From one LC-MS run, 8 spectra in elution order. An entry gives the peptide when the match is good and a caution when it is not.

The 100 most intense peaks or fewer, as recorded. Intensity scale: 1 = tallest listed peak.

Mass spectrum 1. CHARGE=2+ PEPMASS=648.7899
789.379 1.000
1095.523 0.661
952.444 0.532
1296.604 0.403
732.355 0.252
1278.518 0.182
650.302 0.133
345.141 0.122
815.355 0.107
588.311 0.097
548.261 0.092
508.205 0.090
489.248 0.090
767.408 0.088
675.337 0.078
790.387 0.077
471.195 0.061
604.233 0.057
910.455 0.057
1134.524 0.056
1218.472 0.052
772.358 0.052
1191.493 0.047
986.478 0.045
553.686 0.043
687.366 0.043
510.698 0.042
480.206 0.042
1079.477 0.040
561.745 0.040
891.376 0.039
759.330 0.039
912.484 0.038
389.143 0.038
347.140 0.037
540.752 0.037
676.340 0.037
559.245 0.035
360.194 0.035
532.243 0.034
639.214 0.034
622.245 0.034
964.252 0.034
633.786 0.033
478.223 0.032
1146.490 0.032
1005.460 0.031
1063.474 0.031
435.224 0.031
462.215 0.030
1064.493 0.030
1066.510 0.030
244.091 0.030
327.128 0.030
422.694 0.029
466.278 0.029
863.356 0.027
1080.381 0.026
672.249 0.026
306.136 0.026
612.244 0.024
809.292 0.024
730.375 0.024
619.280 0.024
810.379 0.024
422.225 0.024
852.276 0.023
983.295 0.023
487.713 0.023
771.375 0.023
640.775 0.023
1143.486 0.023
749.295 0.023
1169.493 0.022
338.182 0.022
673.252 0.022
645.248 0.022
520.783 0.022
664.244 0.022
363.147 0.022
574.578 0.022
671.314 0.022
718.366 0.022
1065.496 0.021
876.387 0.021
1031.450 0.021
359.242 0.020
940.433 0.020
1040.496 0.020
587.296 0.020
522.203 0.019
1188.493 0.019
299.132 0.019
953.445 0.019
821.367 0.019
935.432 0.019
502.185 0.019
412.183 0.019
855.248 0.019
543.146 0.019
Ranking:
* TDQYGGSVENRA	0.99
Mods: none
Monoisotopic mass: 1295.5742 Da
Error: -6.9 ppm
Cleavage: one end was not made by the enzyme
Fragment assignments: 789.379 (y8), 952.444 (y9), 732.355 (y7), 345.141 (b3), 588.311 (y5), 508.205 (b4), 489.248 (y4), 675.337 (y6), 790.387 (y8 13C), 604.233 (b6-H2O), 772.358 (y8-NH3), 480.206 (a4), 540.752 (y10^2), 676.340 (y6 13C), 360.194 (y3), 532.243 (y10-NH3^2), 622.245 (b6), 1063.474 (y10-NH3), 244.091 (DQ internal), 327.128 (b3-H2O), 771.375 (y8-H2O), 953.445 (y9 13C), 935.432 (y9-NH3)

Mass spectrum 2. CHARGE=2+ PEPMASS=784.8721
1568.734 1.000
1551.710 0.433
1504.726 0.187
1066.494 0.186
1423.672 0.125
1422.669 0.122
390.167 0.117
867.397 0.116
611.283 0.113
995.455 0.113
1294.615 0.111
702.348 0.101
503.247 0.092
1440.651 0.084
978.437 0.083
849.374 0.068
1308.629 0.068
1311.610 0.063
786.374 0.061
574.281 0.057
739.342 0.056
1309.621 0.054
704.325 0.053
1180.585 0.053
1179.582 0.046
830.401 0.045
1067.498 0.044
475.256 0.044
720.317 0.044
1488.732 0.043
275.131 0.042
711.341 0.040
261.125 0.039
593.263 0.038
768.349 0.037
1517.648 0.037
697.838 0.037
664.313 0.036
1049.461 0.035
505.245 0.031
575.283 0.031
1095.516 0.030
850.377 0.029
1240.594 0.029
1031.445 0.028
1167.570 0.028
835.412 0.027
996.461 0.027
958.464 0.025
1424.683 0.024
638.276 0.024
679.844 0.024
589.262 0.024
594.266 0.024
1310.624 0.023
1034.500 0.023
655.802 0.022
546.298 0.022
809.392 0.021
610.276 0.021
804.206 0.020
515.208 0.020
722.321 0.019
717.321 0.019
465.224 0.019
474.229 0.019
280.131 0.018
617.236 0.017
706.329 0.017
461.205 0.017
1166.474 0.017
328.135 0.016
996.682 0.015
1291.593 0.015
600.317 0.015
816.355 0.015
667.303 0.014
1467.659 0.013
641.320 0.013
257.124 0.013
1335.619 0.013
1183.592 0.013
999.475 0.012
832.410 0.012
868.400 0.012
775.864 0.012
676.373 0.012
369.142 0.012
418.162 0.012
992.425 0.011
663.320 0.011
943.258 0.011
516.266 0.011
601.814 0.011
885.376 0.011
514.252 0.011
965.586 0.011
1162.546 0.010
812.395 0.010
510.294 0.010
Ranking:
* LM[Oxidation]EIAQQQHAQQQ	0.99
Mods: oxidation on M2
Monoisotopic mass: 1567.7413 Da
Error: -7.4 ppm
Cleavage: one end was not made by the enzyme
Fragment assignments: 1568.734 (precursor), 1066.494 (y9), 1423.672 (b12 13C), 1422.669 (b12), 390.167 (b3), 867.397 (y7), 611.283 (y5), 995.455 (y8), 1294.615 (b11), 702.348 (b6), 503.247 (b4), 978.437 (y8-NH3), 1308.629 (y11), 574.281 (b5), 739.342 (y6), 1309.621 (y11 13C), 1180.585 (y10 13C), 1179.582 (y10), 830.401 (b7), 1067.498 (y9 13C), 475.256 (a4), 275.131 (y2), 261.125 (b2), 1049.461 (y9-NH3), 575.283 (b5 13C), 1095.516 (b9), 996.461 (y8 13C), 958.464 (b8), 1424.683 (b12 13C2), 1310.624 (y11 13C2), 722.321 (y6-NH3), 474.229 (y4), 461.205 (M[Oxidation]EIA internal), 1291.593 (y11-NH3), 257.124 (y2-H2O), 868.400 (y7 13C), 775.864 (precursor-H2O^2), 1162.546 (y10-NH3), 812.395 (b7-H2O)

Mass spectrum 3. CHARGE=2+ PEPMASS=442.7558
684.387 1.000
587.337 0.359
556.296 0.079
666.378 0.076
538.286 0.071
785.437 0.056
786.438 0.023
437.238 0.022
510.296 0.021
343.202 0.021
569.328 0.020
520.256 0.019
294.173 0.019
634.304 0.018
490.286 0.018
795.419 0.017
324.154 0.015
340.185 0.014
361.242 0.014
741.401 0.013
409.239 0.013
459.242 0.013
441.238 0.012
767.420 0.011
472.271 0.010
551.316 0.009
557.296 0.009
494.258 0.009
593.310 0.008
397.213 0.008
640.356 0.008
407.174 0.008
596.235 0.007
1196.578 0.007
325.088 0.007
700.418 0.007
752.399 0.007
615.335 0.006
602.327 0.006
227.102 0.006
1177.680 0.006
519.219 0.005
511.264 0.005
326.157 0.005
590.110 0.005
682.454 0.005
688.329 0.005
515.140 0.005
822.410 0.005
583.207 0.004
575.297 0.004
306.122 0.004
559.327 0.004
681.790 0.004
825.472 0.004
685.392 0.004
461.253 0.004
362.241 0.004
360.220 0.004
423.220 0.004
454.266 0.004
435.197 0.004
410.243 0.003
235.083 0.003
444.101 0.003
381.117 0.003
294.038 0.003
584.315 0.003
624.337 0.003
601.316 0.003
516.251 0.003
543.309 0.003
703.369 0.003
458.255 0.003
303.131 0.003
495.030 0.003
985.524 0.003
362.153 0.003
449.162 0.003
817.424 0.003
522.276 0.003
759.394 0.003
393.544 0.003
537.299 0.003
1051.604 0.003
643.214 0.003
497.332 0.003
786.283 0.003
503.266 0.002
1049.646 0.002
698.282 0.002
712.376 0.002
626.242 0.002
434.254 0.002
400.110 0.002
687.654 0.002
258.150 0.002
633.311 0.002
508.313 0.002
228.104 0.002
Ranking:
* VTPPELTK	0.99
Mods: none
Monoisotopic mass: 883.5015 Da
Error: -5.0 ppm
Cleavage: one end was not made by the enzyme
Fragment assignments: 684.387 (y6), 587.337 (y5), 666.378 (y6-H2O), 538.286 (PPELT internal), 785.437 (y7), 786.438 (y7 13C), 437.238 (PPEL internal), 569.328 (y5-H2O), 294.173 (y5^2), 490.286 (y4), 324.154 (PPE internal), 340.185 (PEL internal), 361.242 (y3), 767.420 (y7-H2O), 472.271 (y4-H2O), 227.102 (PE internal), 685.392 (y6 13C)

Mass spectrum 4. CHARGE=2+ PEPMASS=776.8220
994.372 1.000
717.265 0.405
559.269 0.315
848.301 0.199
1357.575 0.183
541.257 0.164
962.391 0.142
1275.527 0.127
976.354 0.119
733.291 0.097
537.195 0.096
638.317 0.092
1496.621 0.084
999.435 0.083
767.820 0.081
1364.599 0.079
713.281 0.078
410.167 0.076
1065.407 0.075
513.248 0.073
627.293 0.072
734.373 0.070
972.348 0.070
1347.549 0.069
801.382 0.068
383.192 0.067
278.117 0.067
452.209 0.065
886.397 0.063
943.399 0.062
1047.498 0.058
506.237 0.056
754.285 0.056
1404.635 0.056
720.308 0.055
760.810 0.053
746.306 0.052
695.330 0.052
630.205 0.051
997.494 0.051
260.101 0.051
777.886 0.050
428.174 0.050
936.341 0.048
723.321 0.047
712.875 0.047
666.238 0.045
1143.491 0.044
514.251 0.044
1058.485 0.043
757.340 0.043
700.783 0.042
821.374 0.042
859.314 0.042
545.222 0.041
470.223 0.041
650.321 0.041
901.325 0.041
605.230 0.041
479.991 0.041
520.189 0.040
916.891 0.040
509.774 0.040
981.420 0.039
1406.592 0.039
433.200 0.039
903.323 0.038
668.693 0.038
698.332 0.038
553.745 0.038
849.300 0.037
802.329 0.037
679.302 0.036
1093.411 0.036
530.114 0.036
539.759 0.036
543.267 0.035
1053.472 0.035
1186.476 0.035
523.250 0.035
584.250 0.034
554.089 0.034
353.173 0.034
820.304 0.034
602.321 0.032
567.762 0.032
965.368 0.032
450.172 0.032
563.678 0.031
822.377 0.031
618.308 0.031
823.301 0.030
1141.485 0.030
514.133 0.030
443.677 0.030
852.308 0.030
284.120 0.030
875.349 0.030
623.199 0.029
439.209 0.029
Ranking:
* ELASSAPGSSESGDMQ	0.90
Mods: none
Monoisotopic mass: 1551.6359 Da
Error: -4.1 ppm
Cleavage: one end was not made by the enzyme
Fragment assignments: 994.372 (y10), 559.269 (b6), 541.257 (b6-H2O), 1275.527 (b14), 976.354 (y10-H2O), 537.195 (y5), 638.317 (b7-H2O), 767.820 (precursor-H2O^2), 1065.407 (y11), 383.192 (b4-H2O), 278.117 (y2), 695.330 (b8-H2O), 666.238 (y6), 545.222 (PGSSES internal), 470.223 (b5-H2O)

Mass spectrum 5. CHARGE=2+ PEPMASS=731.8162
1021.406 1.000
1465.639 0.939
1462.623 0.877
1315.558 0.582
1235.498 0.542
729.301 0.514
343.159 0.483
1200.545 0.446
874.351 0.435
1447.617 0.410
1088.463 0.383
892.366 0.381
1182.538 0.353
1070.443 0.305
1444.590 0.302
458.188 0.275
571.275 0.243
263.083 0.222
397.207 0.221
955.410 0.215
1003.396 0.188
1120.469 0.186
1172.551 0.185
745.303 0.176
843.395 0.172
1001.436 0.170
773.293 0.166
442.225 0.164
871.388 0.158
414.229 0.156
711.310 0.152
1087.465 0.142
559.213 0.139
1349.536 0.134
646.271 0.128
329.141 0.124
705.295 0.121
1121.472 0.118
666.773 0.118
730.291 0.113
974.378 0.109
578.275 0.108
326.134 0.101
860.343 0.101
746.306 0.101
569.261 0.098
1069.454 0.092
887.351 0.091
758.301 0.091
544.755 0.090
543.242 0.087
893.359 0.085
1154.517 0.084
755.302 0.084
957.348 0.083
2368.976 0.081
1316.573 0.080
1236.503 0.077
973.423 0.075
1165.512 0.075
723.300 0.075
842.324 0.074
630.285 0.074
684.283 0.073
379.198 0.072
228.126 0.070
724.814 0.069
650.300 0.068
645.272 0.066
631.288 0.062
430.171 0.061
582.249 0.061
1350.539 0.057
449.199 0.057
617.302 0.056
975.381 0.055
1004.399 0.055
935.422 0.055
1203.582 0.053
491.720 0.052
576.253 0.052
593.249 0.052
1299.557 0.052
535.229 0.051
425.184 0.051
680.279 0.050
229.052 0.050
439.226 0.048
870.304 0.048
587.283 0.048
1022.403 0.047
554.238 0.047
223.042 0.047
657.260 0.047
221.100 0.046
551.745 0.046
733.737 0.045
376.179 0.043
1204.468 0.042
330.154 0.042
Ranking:
* LNDVEYHESIDE	0.99
Mods: none
Monoisotopic mass: 1461.6260 Da
Error: -5.5 ppm
Cleavage: one end was not made by the enzyme
Fragment assignments: 1021.406 (y8), 1462.623 (precursor), 1315.558 (b11), 1235.498 (y10), 729.301 (y6), 343.159 (b3), 1200.545 (b10), 874.351 (y7-H2O), 892.366 (y7), 1182.538 (b10-H2O), 1070.443 (b9-NH3), 458.188 (NDVE internal), 571.275 (b5), 263.083 (y2), 1003.396 (y8-H2O), 1120.469 (y9), 1172.551 (a10), 843.395 (a7), 442.225 (b4), 871.388 (b7), 414.229 (a4), 1087.465 (b9), 559.213 (EYHE internal), 1349.536 (y11), 329.141 (NDV internal), 1121.472 (y9 13C), 326.134 (b3-NH3), 1069.454 (b9-H2O), 1236.503 (y10 13C), 723.300 (precursor-NH3^2), 430.171 (EYH internal), 1350.539 (y11 13C), 1004.399 (y8-H2O 13C), 491.720 (b8-H2O^2), 535.229 (b9-H2O^2), 1022.403 (y8 13C), 554.238 (b5-NH3)

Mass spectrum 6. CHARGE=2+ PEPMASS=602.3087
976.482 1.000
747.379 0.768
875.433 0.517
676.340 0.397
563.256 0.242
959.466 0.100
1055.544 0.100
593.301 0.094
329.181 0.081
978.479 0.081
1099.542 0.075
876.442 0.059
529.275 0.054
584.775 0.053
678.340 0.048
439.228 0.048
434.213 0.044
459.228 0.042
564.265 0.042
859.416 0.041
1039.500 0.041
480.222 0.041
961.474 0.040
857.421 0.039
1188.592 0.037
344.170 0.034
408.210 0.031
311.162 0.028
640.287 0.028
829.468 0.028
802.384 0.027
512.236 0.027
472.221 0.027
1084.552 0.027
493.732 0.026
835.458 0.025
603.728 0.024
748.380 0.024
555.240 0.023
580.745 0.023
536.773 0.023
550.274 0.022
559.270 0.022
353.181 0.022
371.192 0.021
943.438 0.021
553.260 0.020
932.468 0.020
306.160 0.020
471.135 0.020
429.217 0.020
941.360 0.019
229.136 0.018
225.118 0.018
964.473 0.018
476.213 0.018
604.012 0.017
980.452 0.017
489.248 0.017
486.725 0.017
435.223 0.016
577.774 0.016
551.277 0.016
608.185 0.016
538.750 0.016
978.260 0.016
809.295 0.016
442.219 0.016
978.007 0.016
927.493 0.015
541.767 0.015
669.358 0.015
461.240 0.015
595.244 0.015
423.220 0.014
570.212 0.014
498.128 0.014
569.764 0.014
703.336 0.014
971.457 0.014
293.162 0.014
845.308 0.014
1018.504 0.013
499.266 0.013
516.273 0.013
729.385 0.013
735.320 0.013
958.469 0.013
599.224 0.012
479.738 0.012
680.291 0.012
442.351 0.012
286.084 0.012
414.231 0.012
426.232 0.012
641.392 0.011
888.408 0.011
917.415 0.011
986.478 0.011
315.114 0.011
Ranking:
* NITQAIEQMR	0.99
Mods: none
Monoisotopic mass: 1202.6078 Da
Error: -4.1 ppm
Cleavage: one end was not made by the enzyme
Fragment assignments: 976.482 (y8), 747.379 (y6), 875.433 (y7), 676.340 (y5), 563.256 (y4), 959.466 (y8-NH3), 593.301 (precursor-H2O^2), 329.181 (b3), 876.442 (y7 13C), 439.228 (b4-H2O), 434.213 (y3), 857.421 (y7-H2O), 748.380 (y6 13C), 536.773 (y9-NH3^2), 353.181 (IEQ-H2O internal), 371.192 (IEQ internal), 306.160 (y2), 429.217 (y7-H2O^2), 958.469 (y8-H2O), 479.738 (y8-H2O^2), 414.231 (ITQA internal)

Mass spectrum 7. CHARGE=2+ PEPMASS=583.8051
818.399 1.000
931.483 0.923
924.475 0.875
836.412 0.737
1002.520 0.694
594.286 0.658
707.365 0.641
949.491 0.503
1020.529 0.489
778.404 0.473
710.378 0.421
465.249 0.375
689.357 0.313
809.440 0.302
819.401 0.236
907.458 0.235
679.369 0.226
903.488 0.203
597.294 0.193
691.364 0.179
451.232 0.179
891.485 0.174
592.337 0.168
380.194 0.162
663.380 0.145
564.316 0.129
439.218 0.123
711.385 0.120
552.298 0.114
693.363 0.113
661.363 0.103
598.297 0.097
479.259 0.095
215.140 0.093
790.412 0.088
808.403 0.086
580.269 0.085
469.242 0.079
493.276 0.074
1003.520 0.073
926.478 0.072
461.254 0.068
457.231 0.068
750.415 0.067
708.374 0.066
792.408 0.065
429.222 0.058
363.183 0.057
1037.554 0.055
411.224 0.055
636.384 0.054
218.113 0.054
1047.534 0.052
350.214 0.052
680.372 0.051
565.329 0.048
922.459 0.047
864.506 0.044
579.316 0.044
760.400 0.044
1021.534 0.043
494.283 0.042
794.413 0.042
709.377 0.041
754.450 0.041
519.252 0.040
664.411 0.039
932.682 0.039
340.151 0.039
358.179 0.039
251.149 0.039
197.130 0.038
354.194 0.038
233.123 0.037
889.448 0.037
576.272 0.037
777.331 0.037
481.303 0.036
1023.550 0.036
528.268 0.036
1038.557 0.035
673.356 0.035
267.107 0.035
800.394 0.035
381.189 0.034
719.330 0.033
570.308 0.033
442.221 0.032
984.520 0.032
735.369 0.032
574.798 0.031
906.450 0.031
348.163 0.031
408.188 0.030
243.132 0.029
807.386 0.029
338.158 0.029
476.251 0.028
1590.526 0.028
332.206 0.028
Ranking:
* ELDVLHELAQ	0.99
Mods: none
Monoisotopic mass: 1165.5979 Da
Error: -1.9 ppm
Cleavage: one end was not made by the enzyme
Fragment assignments: 818.399 (b7-H2O), 931.483 (b8-H2O), 924.475 (y8), 836.412 (b7), 1002.520 (b9-H2O), 707.365 (b6), 949.491 (b8), 1020.529 (b9), 710.378 (y6), 689.357 (b6-H2O), 809.440 (y7), 819.401 (b7-H2O 13C), 907.458 (y8-NH3), 679.369 (a6), 597.294 (y5), 439.218 (b4-H2O), 711.385 (y6 13C), 552.298 (b5-H2O), 598.297 (y5 13C), 479.259 (VLHE internal), 215.140 (a2), 580.269 (y5-NH3), 493.276 (LHEL internal), 1003.520 (b9-H2O 13C), 457.231 (b4), 708.374 (b6 13C), 792.408 (y7-NH3), 1037.554 (y9), 218.113 (y2), 350.214 (VLH internal), 680.372 (a6 13C), 1021.534 (b9 13C), 494.283 (LHEL internal 13C), 709.377 (b6 13C2), 340.151 (b3-H2O), 251.149 (LH internal), 1038.557 (y9 13C), 267.107 (HE internal), 570.308 (b5), 442.221 (y4-H2O), 574.798 (precursor-H2O^2), 906.450 (y8-H2O), 243.132 (b2)

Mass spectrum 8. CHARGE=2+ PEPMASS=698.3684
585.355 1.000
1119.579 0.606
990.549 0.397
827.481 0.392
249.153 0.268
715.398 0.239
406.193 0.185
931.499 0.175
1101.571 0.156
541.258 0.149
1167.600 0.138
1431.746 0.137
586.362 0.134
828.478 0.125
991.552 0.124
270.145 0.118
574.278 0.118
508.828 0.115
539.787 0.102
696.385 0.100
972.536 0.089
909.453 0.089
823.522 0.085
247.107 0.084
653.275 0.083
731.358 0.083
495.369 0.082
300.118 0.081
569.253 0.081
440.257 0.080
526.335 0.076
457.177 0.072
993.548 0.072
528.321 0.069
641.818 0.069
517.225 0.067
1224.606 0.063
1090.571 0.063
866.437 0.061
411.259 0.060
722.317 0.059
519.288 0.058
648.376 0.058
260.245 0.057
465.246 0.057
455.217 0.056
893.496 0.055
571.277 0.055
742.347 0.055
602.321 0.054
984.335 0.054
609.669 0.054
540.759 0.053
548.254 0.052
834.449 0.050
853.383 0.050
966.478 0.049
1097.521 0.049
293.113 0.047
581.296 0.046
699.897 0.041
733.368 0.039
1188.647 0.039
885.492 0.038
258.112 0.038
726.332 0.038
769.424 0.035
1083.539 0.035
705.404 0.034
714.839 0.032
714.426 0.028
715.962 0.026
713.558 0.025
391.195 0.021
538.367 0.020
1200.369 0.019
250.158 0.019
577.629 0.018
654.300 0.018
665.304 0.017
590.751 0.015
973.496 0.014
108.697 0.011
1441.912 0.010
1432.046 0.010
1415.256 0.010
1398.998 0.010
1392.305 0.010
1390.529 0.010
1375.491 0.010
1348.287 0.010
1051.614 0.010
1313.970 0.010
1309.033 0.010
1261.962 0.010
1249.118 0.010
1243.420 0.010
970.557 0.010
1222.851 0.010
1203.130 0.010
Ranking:
* LYEYLEPLDLK	0.65
Fragment assignments: 585.355 (y5), 1119.579 (y9), 990.549 (y8), 827.481 (y7), 249.153 (a2), 406.193 (b3), 1101.571 (y9-H2O), 541.258 (a4), 586.362 (y5 13C), 828.478 (y7 13C), 991.552 (y8 13C), 696.385 (y6-H2O), 972.536 (y8-H2O), 569.253 (b4), 641.818 (y10^2), 250.158 (a2 13C)

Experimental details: The enzyme used for digestion was trypsin. Instrument of acquisition: timsTOF Pro.